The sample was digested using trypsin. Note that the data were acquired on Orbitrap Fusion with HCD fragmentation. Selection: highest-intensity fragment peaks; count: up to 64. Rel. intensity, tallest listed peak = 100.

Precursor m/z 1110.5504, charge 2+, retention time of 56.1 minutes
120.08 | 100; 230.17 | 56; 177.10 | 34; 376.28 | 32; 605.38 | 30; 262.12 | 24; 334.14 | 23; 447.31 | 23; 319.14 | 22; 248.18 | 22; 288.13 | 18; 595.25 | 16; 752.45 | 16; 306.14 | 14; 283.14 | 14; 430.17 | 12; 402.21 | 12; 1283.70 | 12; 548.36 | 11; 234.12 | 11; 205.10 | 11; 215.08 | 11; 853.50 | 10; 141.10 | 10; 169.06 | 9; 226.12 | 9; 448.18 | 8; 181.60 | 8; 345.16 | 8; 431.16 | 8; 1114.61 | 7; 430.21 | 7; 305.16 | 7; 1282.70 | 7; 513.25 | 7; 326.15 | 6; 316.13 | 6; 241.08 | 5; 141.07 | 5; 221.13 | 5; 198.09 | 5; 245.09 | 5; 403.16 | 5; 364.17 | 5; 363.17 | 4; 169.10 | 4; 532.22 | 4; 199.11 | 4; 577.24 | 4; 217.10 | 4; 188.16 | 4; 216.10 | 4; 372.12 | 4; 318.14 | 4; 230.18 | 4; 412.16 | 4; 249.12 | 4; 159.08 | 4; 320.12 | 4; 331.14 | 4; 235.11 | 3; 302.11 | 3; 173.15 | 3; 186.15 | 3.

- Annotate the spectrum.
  {"immonium F": 120.08, "int(AP-CO)": 141.10, "a2": 159.08, "b2-H2O": 169.06, "int(AP)": 169.10, "int(GF-CO)": 177.10, "int(GGT-H2O)": 198.09, "int(GF)": 205.10, "int(GGT)": 216.10, "int(FT-CO)": 221.13, "int(GAP)": 226.12, "intact tag": 230.17, "int(FN-CO)": 234.12, "int(FT)": 249.12, "int(FN)": 262.12, "int(PAGG)": 283.14, "a3": 306.14, "b3-H2O": 316.13, "int(GFN)": 319.14, "b3": 334.14, "int(FGGT)": 363.17, "y1": 376.28, "b4-H2O": 430.17, "int(PAGGF)": 430.21, "b4-NH3": 431.16, "y2": 447.31, "b4": 448.18, "y3": 548.36, "b5-H2O": 577.24, "b5": 595.25, "y4": 605.38, "y5": 752.45, "y6": 853.50, "y9": 1114.61, "y11": 1282.70}

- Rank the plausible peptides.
  [Acetyl]-SGFNFGGTGAPAGGFTFGTAK[TMT6plex]
Probability correct: 0.99
Competing matches: n/a

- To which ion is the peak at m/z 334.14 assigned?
  The peak at m/z 334.14 is b3: the first 3 residues (SGF), charge 1+.

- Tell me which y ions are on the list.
  y1, y2, y3, y4, y5, y6, y9 and y11.

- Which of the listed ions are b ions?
  b3, b4 and b5.

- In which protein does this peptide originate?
  Nuclear pore glycoprotein p62 (Nup62, P17955), residues 2 to 22.